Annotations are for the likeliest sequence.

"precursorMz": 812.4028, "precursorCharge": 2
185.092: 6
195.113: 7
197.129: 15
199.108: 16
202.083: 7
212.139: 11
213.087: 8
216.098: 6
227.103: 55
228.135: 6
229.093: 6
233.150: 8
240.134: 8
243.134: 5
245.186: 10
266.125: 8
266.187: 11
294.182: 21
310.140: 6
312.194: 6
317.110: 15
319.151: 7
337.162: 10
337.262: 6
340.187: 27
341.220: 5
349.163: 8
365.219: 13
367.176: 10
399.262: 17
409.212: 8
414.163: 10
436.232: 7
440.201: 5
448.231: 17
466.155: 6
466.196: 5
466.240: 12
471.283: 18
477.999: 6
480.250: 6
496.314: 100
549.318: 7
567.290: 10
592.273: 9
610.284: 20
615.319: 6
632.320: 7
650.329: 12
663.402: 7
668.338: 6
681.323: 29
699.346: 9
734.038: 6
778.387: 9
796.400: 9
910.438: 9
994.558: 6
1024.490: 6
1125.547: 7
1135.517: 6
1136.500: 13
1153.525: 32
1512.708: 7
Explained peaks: 245.186 -> y2 +LL, 471.283 -> y4 +PE, 266.125 -> b3 +GAH, 367.176 -> b4 +T, 466.240 -> b5 +V, 567.290 -> b6 +T, 668.338 -> b7 +T, 796.400 -> b8 +Q, 910.438 -> b9 +N, 1024.490 -> b10 +N, 1153.525 -> b11 +E, 349.163 -> b4-H2O, 448.231 -> b5-H2O, 650.329 -> b7-H2O, 778.387 -> b8-H2O, 1135.517 -> b11-H2O, 1136.500 -> b11-NH3, 340.187 -> int. PEL
Best candidate: GAHTVTTQNNEPELL
Est. probability: 99%
Modifications: none
Chemical formula: C68H110N20O26
Matched intensity: 29%
Backbone bonds with an ion: 10 of 14
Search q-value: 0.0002
Source protein: Large ribosomal subunit protein eL21 (rpl-21, P34334)
Measured neutral mass: 1622.791 Da
Peptide ends: one end was not made by the enzyme

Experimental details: Sample origin: Caenorhabditis elegans. Conditions of this sample: strain: syp-4::ha(ie29); gfp::cosa-1(meIs8); genotype: HA-tagged SYP-4, GFP-tagged COSA-1; material: meiotic nuclei from germline; time: young adult (48 hours after L1); medium: peptone-enriched nematode growth medium with E. coli OP50; treatment: bait: anti-HA antibody (SYP-4::HA); extract: anti-HA immunoprecipitation, in-gel digestion. Proteins were subjected to digestion with chymotrypsin.